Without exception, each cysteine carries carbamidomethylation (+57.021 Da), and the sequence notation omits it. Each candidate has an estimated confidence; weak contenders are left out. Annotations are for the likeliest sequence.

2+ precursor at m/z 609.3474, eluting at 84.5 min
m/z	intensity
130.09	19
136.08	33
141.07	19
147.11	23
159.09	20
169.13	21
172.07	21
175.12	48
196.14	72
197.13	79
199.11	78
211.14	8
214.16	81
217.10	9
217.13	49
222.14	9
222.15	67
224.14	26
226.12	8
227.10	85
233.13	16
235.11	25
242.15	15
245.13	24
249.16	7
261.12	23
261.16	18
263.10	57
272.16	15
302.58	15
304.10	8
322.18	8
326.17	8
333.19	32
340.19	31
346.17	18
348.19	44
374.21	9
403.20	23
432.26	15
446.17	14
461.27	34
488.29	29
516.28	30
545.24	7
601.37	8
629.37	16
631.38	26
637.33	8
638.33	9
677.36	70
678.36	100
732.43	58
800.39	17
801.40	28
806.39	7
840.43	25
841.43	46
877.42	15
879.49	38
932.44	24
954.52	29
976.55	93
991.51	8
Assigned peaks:
- y1-NH3, 130.09
- y1, 147.11
- a2, 214.16
- b2-H2O, 224.14
- b2, 242.15
- y2, 261.16
- internal TGI, 272.16
- b3-NH3, 322.18
- internal PFT, 346.17
- y3, 348.19
- internal PFTG, 403.20
- y4, 461.27
- internal PFTGI, 516.28
- internal PFTGIL, 629.37
- y6, 631.38
- y7, 732.43
- y8, 879.49
- y9, 976.55
Peptide: QLPFTGILSNK
Reliability: 95%
Other candidates: QIPFTGILSNK, probability 5%
I/L variants: identical fragment masses.
Mods: none; Formula: C56H92N14O16; Calculated mass: 1216.6816 Da; Matched intensity: 30%; Bonds covered: 8 of 10; Order not shown by the fragments: Q1-L2, G6-I7

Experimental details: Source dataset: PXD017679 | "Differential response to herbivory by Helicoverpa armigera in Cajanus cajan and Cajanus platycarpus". The sample was sourced from Cajanus cajan. Sample details: material: leaf. Proteolytic enzyme: trypsin. Instrument for these spectra: Q Exactive HF.